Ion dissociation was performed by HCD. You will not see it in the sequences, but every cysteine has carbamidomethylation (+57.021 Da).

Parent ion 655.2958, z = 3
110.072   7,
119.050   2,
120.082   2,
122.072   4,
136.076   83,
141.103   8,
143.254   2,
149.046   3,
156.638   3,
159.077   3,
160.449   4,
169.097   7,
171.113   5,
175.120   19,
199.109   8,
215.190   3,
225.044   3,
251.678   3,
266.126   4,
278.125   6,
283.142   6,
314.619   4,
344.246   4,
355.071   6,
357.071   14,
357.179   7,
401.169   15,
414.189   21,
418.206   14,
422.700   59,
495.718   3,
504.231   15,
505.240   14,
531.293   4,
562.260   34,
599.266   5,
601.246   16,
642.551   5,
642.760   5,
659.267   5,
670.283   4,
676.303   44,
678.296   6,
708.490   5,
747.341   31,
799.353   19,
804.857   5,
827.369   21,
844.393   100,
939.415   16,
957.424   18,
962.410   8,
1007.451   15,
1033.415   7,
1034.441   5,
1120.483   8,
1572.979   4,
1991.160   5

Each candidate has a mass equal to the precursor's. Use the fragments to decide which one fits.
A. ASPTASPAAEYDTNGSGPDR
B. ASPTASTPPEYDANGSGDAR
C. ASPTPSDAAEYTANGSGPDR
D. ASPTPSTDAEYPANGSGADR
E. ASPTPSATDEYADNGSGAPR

D fits best. The matched b and y ions number 4 for A, 8 for B, 4 for C, 14 for D and 9 for E.

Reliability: 0.99
Labelled peaks:
844.393	y9
136.076	Imm-Y
422.700	y9^2
676.303	y7
562.260	y6
747.341	y8
414.189	y9-NH3^2
827.369	y9-NH3
175.120	y1
957.424	b10
601.246	internal PSTDAE
939.415	b10-H2O
401.169	internal PSTD
504.231	y10^2
1007.451	y10
505.240	y5
418.206	y4
199.109	internal PT
1120.483	b11
141.103	internal PA-CO
169.097	internal PA
357.179	b4
283.142	internal PAN
171.113	internal PT-CO
599.266	internal PTPSTD
495.718	y10-NH3^2
159.077	b2